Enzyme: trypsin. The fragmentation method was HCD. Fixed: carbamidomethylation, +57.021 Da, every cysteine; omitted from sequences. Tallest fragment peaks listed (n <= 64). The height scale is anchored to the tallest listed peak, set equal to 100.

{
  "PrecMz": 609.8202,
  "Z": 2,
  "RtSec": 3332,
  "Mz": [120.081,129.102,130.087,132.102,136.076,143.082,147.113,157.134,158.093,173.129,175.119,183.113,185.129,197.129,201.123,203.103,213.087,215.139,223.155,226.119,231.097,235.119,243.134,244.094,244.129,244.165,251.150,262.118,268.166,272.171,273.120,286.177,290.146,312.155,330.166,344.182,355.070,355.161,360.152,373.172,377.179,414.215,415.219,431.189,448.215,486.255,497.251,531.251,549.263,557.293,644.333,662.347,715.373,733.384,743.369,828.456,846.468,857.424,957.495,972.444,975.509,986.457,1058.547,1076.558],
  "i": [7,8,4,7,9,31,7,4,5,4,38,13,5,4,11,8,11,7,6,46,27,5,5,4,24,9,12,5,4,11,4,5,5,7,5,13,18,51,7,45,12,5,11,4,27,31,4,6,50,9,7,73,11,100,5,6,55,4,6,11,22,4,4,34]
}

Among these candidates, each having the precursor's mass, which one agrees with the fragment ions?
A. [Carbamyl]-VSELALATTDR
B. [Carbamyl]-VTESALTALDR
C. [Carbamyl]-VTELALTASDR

C = [Carbamyl]-VTELALTASDR. The number of matched b and y ions is 5 for A, 10 for B and 15 for C.

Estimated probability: 0.99
What each peak is: 733.38: y7+; 662.35: y6+; 846.47: y8+; 355.16: b3-H2O+; 549.26: y5+; 226.12: b2-H2O+; 373.17: b3+; 175.12: y1+; 1076.56: y10+; 486.26: b4+; 143.08: b1+; 448.22: y4+; 231.10: TE internal; 244.13: b2+; 975.51: y9+; 344.18: TEL internal; 377.18: y3+; 213.09: TE-H2O internal; 415.22: TELA internal; 715.37: y7-H2O+; 557.29: b5+; 203.10: TE-CO internal; 215.14: LT internal; 644.33: y6-H2O+; 360.15: y3-NH3+; 531.25: y5-H2O+; 828.46: y8-H2O+; 957.50: y9-H2O+; 185.13: LA internal; 243.13: EL internal; 286.18: ALT internal; 158.09: y1-NH3+; 290.15: y2+; 1058.55: y10-H2O+; 273.12: y2-NH3+; 431.19: y4-NH3+; 157.13: LA-CO internal; 268.17: ALT-H2O internal; 197.13: LT-H2O internal